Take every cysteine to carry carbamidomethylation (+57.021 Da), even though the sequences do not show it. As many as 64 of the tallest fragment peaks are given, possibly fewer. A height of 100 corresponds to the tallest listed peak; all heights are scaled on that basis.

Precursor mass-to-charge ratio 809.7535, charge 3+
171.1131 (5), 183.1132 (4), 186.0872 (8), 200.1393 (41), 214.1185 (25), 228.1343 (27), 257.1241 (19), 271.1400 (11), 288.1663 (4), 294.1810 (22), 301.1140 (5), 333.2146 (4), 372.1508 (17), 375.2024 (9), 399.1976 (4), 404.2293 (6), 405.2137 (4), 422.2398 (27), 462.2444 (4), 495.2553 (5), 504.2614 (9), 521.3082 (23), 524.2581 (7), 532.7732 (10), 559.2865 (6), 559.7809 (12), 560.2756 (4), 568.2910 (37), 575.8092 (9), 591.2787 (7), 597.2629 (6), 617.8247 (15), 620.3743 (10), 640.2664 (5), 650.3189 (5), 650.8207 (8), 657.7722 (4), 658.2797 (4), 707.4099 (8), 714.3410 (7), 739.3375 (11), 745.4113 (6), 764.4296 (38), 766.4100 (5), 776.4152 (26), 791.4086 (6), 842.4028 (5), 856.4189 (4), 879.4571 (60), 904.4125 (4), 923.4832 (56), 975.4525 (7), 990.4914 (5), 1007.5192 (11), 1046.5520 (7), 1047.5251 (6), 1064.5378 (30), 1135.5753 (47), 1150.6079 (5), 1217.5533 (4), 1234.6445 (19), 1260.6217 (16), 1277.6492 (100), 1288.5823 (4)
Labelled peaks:
- 294.1810: y(2) +FK
- 422.2398: y(3) +Q
- 521.3082: y(4) +V
- 620.3743: y(5) +V
- 707.4099: y(6) +S
- 764.4296: y(7) +G
- 879.4571: y(8) +D
- 1007.5192: y(9) +Q
- 504.2614: y(9) 2+
- 1064.5378: y(10) +G
- 532.7732: y(10) 2+
- 1135.5753: y(11) +A
- 568.2910: y(11) 2+
- 1234.6445: y(12) +V
- 617.8247: y(12) 2+
- 404.2293: y(3)-H2O
- 405.2137: y(3)-NH3
- 990.4914: y(9)-NH3
- 495.2553: y(9)-H2O 2+
- 559.2865: y(11)-H2O 2+
- 559.7809: y(11)-NH3 2+
- 1047.5251: b(9)-H2O
- 171.1131: internal-VA
- 186.0872: internal-GQ
- 200.1393: internal-IN-CO
- 228.1343: internal-IN
- 257.1241: internal-AGQ
- 301.1140: internal-GQD
- 372.1508: internal-AGQD
- 375.2024: internal-VQF
Interpretation: KTENDHINLKVAGQDGSVVQFK
Conf.: 0.90
Mods: none
Calculated mass: 2426.2554 Da
Error: -6.9 ppm
Protein match: Small ubiquitin-related modifier 3 (SUMO3, P55854)
Protein positions: 11-32
Order taken from the database: K1-K10, F21-K22

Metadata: Species of origin: Homo sapiens. The sample: strain: U2OS; treatment: hydroxyurea; time: 2 h; extract: His10-SUMO-2 conjugate purification (denaturing). Fragment ions were generated by HCD.